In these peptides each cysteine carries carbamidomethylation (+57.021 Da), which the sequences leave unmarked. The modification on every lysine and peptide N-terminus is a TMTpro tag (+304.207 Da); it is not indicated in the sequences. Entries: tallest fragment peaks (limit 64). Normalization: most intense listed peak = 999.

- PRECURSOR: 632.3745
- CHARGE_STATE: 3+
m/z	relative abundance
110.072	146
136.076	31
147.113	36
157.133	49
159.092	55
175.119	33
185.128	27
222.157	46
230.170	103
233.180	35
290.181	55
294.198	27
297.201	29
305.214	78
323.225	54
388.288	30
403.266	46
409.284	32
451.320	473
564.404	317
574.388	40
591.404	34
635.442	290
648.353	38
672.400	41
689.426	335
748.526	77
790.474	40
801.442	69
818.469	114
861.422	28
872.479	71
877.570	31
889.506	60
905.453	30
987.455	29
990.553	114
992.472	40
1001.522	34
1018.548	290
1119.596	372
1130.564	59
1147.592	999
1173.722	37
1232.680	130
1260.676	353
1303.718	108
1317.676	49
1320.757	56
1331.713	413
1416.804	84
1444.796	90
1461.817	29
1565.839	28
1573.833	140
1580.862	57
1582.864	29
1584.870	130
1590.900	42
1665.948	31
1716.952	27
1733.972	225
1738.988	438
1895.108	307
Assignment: RLDEAEQ(deam)IALK, 50%; else RLDEAEQ(deam)LALK, 50%
Labelled peaks under the best match: 451.320 (y1); 564.404 (y2); 635.442 (y3); 748.526 (y4); 877.570 (y5); 689.426 (b3); 818.469 (b4); 889.506 (b5); 1018.548 (b6); 1147.592 (b7); 1260.676 (b8); 1331.713 (b9); 1444.796 (b10); 1303.718 (y9-H2O); 672.400 (b3-NH3); 801.442 (b4-NH3); 872.479 (b5-NH3); 1001.522 (b6-NH3); 1130.564 (b7-NH3); 790.474 (a4); 990.553 (a6); 1119.596 (a7); 1232.680 (a8); 1416.804 (a10); 1895.108 (prec); 157.133 (int. IA-CO); 185.128 (int. IA); 305.214 (whole tag)

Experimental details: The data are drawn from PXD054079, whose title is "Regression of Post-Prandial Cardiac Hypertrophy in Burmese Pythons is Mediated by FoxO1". Sample from Python bivittatus. Digestion was done with trypsin. The instrument used was Q Exactive HF-X. Multiply charged fragments may be listed at their singly charged m/z, since the data were charge-deconvoluted.